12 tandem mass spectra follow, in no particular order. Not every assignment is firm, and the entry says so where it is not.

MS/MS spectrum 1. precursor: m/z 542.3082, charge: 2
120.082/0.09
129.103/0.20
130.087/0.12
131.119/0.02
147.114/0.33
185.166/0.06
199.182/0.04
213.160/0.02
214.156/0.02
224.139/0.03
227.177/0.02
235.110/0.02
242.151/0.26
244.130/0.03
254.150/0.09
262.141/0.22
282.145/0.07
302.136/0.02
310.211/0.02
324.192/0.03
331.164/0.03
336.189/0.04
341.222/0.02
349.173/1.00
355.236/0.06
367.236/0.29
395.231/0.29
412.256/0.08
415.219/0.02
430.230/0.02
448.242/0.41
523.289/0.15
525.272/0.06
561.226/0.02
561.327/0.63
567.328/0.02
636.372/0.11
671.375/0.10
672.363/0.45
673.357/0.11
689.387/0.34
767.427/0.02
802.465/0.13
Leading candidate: (pyro)-EGLLQLVSDK
Confidence: likely
Assigned peaks: 129.103 -> y1-18; 130.087 -> y1-17; 147.114 -> y1; 185.166 -> internal LV-28; 199.182 -> internal LL-28; 213.160 -> internal LV; 214.156 -> internal LQ-28; 227.177 -> internal LL; 242.151 -> internal LQ; 244.130 -> y2-18; 254.150 -> a3; 262.141 -> y2; 282.145 -> b3; 302.136 -> internal VSD; 331.164 -> y3-18; 336.189 -> y6-18^2; 341.222 -> internal QLV; 349.173 -> y3; 355.236 -> internal LLQ; 367.236 -> a4; 395.231 -> b4; 412.256 -> internal GLLQ; 415.219 -> internal LVSD; 430.230 -> y4-18; 448.242 -> y4; 523.289 -> b5; 561.327 -> y5; 636.372 -> b6; 671.375 -> y6-18; 672.363 -> y6-17; 689.387 -> y6; 802.465 -> y7

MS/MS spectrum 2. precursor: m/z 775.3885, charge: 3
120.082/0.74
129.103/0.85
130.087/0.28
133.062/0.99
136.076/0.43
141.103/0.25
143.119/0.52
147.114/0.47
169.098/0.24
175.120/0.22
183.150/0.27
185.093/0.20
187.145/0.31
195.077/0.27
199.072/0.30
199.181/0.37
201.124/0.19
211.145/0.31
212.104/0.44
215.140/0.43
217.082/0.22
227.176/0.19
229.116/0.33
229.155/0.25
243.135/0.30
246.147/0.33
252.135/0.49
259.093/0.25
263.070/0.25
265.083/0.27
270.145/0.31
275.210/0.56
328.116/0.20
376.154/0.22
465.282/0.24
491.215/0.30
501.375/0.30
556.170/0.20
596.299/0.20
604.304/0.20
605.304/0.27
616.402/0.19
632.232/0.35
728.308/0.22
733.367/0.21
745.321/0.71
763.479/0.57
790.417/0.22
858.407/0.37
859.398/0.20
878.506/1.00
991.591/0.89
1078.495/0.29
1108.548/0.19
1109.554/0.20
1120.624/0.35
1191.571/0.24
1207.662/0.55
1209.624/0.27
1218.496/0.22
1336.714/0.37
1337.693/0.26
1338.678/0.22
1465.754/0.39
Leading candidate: NPSADM(ox)LLEESELDFDLIKK at M+1
Confidence: confident
Assigned peaks: 120.082 -> F immonium; 129.103 -> y1-18; 130.087 -> y1-17; 147.114 -> y1; 185.093 -> internal PS; 195.077 -> b2-17; 199.072 -> internal ES-18; 199.181 -> internal LL-28; 212.104 -> b2; 215.140 -> internal LE-28; 217.082 -> internal ES; 227.176 -> internal LL; 243.135 -> internal LE; 259.093 -> internal EE; 263.070 -> internal DM(ox); 275.210 -> y2; 376.154 -> internal DM(ox)L; 491.215 -> internal LDFD; 501.375 -> y4; 616.402 -> y5; 632.232 -> b6; 728.308 -> b7-17; 733.367 -> y12^2; 745.321 -> b7; 763.479 -> y6; 858.407 -> b8; 878.506 -> y7; 991.591 -> y8; 1120.624 -> y9; 1207.662 -> y10; 1336.714 -> y11; 1465.754 -> y12

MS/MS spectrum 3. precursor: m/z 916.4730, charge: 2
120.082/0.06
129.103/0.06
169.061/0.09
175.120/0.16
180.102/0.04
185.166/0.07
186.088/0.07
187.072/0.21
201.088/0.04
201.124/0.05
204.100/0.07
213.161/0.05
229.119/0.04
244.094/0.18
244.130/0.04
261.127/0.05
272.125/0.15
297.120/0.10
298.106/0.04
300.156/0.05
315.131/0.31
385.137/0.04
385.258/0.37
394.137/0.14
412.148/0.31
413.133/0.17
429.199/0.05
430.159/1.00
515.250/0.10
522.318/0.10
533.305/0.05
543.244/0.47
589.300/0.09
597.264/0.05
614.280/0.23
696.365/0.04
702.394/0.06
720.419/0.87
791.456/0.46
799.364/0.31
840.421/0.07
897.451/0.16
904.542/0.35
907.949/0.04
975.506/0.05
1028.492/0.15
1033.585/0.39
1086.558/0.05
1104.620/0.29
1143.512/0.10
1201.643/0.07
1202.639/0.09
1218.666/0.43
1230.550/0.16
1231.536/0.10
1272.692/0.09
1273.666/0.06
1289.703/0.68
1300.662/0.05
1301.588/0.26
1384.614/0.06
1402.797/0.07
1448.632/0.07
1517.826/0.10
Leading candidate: S(fo)AQDIANAELAPTHPIR
Confidence: possible
Runners-up: (fo)-SAQDIANAELAPTHPIR - unlikely
Localization is not certain.
Assigned peaks for the leading candidate: 169.061 -> b2-18; 175.120 -> y1; 186.088 -> internal AN; 187.072 -> b2; 201.088 -> internal AE; 201.124 -> internal DI-28; 229.119 -> internal DI; 244.094 -> internal QD; 297.120 -> b3-18; 298.106 -> b3-17; 300.156 -> internal DIA; 315.131 -> b3; 385.258 -> y3; 412.148 -> b4-18; 413.133 -> b4-17; 430.159 -> b4; 515.250 -> a5; 522.318 -> y4; 543.244 -> b5; 614.280 -> b6; 720.419 -> y6; 791.456 -> y7; 799.364 -> b8; 904.542 -> y8; 1033.585 -> y9; 1104.620 -> y10; 1201.643 -> y11-17; 1202.639 -> y11-17 13C; 1218.666 -> y11; 1289.703 -> y12; 1402.797 -> y13; 1517.826 -> y14

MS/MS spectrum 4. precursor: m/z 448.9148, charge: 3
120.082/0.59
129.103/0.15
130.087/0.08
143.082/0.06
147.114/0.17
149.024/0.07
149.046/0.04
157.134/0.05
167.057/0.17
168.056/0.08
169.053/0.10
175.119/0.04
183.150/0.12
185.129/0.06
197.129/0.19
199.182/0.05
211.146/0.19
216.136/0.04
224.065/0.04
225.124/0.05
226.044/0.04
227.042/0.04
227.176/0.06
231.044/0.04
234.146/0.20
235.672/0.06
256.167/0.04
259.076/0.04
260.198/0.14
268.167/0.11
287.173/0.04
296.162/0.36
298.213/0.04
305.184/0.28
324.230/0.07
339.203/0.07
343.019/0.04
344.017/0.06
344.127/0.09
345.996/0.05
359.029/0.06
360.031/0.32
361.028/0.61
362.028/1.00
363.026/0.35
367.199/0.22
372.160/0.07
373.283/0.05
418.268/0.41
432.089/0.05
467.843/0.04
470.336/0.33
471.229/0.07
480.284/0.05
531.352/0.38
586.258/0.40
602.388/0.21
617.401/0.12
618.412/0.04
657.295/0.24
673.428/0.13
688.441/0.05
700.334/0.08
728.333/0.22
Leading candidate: M(ox)E(-h2o)LVDAAFPLLK
Confidence: probable
Assigned peaks: 120.082 -> F immonium; 129.103 -> y1-18; 130.087 -> y1-17; 147.114 -> y1; 235.672 -> y4^2; 259.076 -> b2; 260.198 -> y2; 324.230 -> internal PLL; 372.160 -> b3; 373.283 -> y3; 470.336 -> y4; 471.229 -> b4; 586.258 -> b5; 617.401 -> y5; 657.295 -> b6; 688.441 -> y6; 700.334 -> a7; 728.333 -> b7

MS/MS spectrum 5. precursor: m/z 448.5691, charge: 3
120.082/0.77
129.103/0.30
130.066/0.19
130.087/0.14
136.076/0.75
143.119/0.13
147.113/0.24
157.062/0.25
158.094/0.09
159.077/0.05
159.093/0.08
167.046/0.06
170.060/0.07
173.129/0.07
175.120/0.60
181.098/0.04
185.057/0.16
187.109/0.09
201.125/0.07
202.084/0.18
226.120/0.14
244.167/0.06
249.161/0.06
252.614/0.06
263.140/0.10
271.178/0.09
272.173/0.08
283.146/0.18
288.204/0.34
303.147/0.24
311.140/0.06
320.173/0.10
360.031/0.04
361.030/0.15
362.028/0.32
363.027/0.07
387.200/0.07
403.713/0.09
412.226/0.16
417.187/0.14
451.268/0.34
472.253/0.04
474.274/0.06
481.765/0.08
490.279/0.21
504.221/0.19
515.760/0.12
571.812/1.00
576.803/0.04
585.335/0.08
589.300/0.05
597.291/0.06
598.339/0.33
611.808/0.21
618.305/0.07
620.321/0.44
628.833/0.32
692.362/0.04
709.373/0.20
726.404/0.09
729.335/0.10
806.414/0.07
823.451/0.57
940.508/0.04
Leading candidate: SNYRPQFYLR
Confidence: confident
Assigned peaks: 120.082 -> F immonium; 136.076 -> Y immonium; 158.094 -> y1-17; 175.120 -> y1; 185.057 -> b2-17; 202.084 -> b2; 226.120 -> internal PQ; 252.614 -> b4-17^2; 271.178 -> y2-17; 283.146 -> internal FY-28; 288.204 -> y2; 311.140 -> internal FY; 320.173 -> internal YR; 403.713 -> y6-17^2; 412.226 -> y6^2; 451.268 -> y3; 481.765 -> y7-17^2; 490.279 -> y7^2; 504.221 -> b4-17; 571.812 -> y8^2; 598.339 -> y4; 618.305 -> b5; 620.321 -> y9-17^2; 628.833 -> y9^2; 709.373 -> y5-17; 726.404 -> y5; 729.335 -> b6-17; 806.414 -> y6-17; 823.451 -> y6

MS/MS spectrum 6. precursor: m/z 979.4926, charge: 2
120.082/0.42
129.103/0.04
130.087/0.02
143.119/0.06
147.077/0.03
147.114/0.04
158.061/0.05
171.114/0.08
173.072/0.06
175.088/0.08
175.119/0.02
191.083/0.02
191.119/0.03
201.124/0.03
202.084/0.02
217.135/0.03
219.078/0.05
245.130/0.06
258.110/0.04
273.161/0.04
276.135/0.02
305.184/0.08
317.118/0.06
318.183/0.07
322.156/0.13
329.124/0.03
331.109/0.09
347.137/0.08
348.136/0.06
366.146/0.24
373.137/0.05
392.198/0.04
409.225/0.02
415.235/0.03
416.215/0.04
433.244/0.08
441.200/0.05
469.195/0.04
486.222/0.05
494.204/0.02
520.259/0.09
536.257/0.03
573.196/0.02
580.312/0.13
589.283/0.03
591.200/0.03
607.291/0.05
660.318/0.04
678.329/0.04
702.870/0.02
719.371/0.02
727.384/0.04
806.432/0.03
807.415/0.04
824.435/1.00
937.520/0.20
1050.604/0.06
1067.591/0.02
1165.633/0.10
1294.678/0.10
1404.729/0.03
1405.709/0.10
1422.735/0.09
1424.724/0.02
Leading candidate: GIFW(diox)QEDIIPFFQSAK
Confidence: probable
Assigned peaks: 120.082 -> F immonium; 129.103 -> y1-18; 130.087 -> y1-17; 143.119 -> a2; 147.114 -> y1; 171.114 -> b2; 201.124 -> y2-17; 217.135 -> internal PF-28; 245.130 -> internal PF; 258.110 -> internal QE; 276.135 -> internal FQ; 305.184 -> y3; 318.183 -> b3; 347.137 -> internal W(diox)Q; 366.146 -> internal FW(diox); 373.137 -> internal QED; 392.198 -> internal PFF; 415.235 -> y4-18; 416.215 -> y4-17; 433.244 -> y4; 486.222 -> internal QEDI; 494.204 -> internal FW(diox)Q; 520.259 -> internal PFFQ; 536.257 -> b4; 580.312 -> y5; 607.291 -> internal IFW(diox)Q; 678.329 -> internal PFFQSA; 702.870 -> y12-18^2; 727.384 -> y6; 806.432 -> y7-18; 807.415 -> y7-17; 824.435 -> y7; 937.520 -> y8; 1050.604 -> y9; 1165.633 -> y10; 1294.678 -> y11; 1404.729 -> y12-18; 1405.709 -> y12-17; 1422.735 -> y12

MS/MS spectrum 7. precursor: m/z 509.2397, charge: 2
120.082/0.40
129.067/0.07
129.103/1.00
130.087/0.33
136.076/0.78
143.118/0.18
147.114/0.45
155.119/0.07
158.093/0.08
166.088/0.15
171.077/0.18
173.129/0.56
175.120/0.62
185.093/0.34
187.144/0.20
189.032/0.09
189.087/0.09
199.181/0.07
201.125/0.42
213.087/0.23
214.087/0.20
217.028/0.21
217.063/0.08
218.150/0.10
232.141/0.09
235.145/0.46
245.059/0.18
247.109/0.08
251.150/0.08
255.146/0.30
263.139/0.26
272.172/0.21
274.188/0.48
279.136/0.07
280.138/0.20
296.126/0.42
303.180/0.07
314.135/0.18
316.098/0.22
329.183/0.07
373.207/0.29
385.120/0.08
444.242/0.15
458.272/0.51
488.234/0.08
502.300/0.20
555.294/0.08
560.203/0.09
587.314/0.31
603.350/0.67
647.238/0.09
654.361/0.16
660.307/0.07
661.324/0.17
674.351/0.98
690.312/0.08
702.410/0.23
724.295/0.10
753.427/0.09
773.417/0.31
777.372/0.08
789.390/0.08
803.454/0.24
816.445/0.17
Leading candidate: M(ox)D(-h2o)VSESVPR
Confidence: probable
Assigned peaks: 158.093 -> y1-17; 175.120 -> y1; 217.063 -> a2; 245.059 -> b2; 255.146 -> y2-17; 272.172 -> y2; 458.272 -> y4; 560.203 -> b5; 587.314 -> y5; 647.238 -> b6; 674.351 -> y6; 773.417 -> y7

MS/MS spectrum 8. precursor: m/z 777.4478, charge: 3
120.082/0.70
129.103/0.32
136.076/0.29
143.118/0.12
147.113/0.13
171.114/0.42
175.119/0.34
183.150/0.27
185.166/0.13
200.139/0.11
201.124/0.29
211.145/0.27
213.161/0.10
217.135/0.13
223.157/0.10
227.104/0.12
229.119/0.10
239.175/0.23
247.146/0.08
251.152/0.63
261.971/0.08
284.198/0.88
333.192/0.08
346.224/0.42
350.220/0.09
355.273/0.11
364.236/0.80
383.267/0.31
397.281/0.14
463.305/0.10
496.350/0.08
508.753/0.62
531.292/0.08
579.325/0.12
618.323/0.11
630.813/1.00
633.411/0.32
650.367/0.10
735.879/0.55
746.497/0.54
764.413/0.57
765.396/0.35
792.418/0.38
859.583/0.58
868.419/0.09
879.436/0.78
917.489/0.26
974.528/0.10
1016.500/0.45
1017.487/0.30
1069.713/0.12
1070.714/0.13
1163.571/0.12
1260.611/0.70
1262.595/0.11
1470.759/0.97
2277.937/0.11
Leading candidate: VALVLHLIPLPFHDNAFVASR at M+1
Confidence: confident
Assigned peaks: 120.082 -> F immonium; 143.118 -> a2; 171.114 -> b2; 175.119 -> y1; 183.150 -> internal IP-28; 185.166 -> internal LV-28; 211.145 -> internal IP; 213.161 -> internal LV; 223.157 -> internal LH-28; 247.146 -> internal FV; 251.152 -> internal LH; 284.198 -> b3; 333.192 -> y3; 350.220 -> internal VLH; 355.273 -> a4; 364.236 -> internal LHL; 383.267 -> b4; 397.281 -> internal ALVL; 463.305 -> internal LVLH; 496.350 -> b5; 508.753 -> y9^2; 579.325 -> y5; 630.813 -> y11^2; 633.411 -> b6; 650.367 -> y6; 735.879 -> y13^2; 746.497 -> b7; 764.413 -> y7; 792.418 -> y14^2; 859.583 -> b8; 879.436 -> y8; 917.489 -> y16^2; 1016.500 -> y9; 1069.713 -> b10; 1070.714 -> b10 13C; 1163.571 -> y10; 1260.611 -> y11; 1470.759 -> y13

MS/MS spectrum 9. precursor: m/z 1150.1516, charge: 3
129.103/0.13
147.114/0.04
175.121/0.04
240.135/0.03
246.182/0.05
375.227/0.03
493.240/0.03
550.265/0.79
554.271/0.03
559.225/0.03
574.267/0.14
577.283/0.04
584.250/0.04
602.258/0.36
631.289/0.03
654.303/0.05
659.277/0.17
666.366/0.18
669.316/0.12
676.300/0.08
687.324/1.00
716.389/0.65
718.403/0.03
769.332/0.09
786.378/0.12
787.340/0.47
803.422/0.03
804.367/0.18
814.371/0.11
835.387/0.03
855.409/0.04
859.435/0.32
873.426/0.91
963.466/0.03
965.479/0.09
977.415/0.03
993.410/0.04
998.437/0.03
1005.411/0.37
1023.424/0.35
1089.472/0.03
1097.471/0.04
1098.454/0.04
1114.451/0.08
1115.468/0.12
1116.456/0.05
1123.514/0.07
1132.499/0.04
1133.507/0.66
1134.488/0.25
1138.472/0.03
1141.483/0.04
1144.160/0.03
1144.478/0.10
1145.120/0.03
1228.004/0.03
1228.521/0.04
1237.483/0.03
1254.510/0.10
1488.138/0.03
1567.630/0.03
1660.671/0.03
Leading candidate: KEESTSSEDSSSPTDESQNDGSAEKEESDEVK at M+1
Confidence: probable
Assigned peaks: 129.103 -> y1-18; 147.114 -> y1; 240.135 -> b2-18; 246.182 -> y2; 375.227 -> y3; 577.283 -> y5; 654.303 -> y12^2; 963.466 -> y8; 993.410 -> b9; 1097.471 -> y20^2; 1228.004 -> y23^2; 1237.483 -> b12-17; 1254.510 -> b12; 1567.630 -> b15

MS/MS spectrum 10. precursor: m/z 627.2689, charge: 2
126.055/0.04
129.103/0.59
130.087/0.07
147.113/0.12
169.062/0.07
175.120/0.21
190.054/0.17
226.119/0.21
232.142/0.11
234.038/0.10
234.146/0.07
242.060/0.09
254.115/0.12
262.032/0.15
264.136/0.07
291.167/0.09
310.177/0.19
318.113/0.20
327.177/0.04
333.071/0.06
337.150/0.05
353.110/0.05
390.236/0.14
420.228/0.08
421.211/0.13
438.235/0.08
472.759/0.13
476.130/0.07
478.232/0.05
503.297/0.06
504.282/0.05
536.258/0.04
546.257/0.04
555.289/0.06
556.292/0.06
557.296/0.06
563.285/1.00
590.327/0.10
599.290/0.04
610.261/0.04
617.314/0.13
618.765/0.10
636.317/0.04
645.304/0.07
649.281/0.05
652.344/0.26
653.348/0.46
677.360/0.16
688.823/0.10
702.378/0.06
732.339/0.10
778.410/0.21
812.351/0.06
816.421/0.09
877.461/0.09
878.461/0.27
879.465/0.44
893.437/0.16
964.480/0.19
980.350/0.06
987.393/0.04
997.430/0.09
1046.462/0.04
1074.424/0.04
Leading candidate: unidentified

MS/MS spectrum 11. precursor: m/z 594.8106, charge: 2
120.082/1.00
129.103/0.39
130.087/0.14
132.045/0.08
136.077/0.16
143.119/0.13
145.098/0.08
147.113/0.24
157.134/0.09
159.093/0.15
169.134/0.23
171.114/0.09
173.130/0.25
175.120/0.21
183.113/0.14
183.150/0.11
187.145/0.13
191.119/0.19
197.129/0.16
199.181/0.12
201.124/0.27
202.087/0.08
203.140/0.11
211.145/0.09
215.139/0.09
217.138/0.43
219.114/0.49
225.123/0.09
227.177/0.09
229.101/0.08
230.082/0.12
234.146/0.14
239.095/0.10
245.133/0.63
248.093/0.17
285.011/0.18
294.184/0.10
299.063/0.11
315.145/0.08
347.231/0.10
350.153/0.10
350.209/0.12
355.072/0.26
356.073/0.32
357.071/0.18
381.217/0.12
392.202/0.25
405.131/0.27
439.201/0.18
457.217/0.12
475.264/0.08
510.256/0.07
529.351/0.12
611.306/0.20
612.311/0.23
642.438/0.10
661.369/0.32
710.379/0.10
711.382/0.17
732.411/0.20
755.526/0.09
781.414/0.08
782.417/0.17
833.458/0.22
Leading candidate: C(pyrocam)IVTAGAWISK
Confidence: likely
Assigned peaks: 129.103 -> y1-18; 130.087 -> y1-17; 147.113 -> y1; 159.093 -> W immonium; 229.101 -> a2; 234.146 -> y2; 347.231 -> y3; 439.201 -> b4-18; 457.217 -> b4; 661.369 -> y6; 732.411 -> y7; 833.458 -> y8

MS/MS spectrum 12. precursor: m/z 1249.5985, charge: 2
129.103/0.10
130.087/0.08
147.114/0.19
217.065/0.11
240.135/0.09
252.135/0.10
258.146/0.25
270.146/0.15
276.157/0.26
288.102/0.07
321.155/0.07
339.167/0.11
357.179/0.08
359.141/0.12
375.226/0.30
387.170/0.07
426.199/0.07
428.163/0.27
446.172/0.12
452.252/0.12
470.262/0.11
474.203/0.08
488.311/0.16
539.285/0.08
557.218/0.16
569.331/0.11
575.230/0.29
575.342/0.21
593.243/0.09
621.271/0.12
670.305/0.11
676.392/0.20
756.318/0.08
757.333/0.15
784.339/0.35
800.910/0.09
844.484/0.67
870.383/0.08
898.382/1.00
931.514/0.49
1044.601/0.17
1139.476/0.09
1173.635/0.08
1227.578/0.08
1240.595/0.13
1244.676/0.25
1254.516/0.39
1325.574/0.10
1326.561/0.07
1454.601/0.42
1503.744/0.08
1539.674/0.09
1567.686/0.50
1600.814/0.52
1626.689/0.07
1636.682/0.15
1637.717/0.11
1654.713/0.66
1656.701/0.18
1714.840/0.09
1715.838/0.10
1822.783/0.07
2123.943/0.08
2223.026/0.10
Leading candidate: M(ox)S(-h2o)VASFYNPGSDAEISPATSLVEK
Confidence: likely
Runners-up: M(ox)SVAS(-h2o)FYNPGSDAEISPATSLVEK - unlikely
Localization is not certain.
Assigned peaks for the leading candidate: 129.103 -> y1-18; 130.087 -> y1-17; 147.114 -> y1; 217.065 -> b2; 240.135 -> internal S(-h2o)VA; 252.135 -> b3-64; 258.146 -> y2-18; 270.146 -> internal PAT; 276.157 -> y2; 357.179 -> internal SPAT; 375.226 -> y3; 387.170 -> b4; 470.262 -> internal PATSL; 474.203 -> b5; 488.311 -> y4; 569.331 -> internal PATSLV; 575.342 -> y5; 621.271 -> b6; 676.392 -> y6; 784.339 -> b7; 800.910 -> y16^2; 844.484 -> y8; 870.383 -> a8; 898.382 -> b8; 931.514 -> y9; 1044.601 -> y10; 1139.476 -> b11; 1173.635 -> y11; 1240.595 -> prec-18^2; 1244.676 -> y12; 1254.516 -> b12; 1454.601 -> b14; 1503.744 -> y15; 1567.686 -> b15; 1600.814 -> y16; 1636.682 -> b16-18; 1654.713 -> b16; 1714.840 -> y17; 1715.838 -> y17 13C; 1822.783 -> b18; 2123.943 -> b21; 2223.026 -> b22

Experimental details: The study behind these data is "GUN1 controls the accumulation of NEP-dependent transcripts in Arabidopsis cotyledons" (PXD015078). The sample originates from Arabidopsis thaliana. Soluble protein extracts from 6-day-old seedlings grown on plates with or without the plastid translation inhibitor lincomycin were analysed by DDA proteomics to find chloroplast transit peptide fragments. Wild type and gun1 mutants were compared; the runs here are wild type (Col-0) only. Digestion of the proteins employed trypsin. The instrument was Q Exactive.